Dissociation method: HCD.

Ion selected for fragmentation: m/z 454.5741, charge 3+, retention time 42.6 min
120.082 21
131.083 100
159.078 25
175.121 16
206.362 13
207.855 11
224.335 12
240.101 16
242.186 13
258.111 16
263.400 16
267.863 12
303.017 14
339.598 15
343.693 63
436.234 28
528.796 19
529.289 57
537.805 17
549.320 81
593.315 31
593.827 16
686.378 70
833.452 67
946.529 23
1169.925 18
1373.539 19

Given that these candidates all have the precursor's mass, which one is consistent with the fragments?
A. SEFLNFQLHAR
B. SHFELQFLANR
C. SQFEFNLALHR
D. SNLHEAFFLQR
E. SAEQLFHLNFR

Answer: E

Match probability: 99%
Assignments: 120.082 (imm(F)); 131.083 (a2); 159.078 (b2); 175.121 (y1); 240.101 (internal EQ-H2O); 258.111 (internal EQ); 343.693 (y5(2+)); 436.234 (y3); 529.289 (y8-NH3(2+)); 537.805 (y8(2+)); 549.320 (y4); 593.315 (y9-H2O(2+)); 686.378 (y5); 833.452 (y6); 946.529 (y7)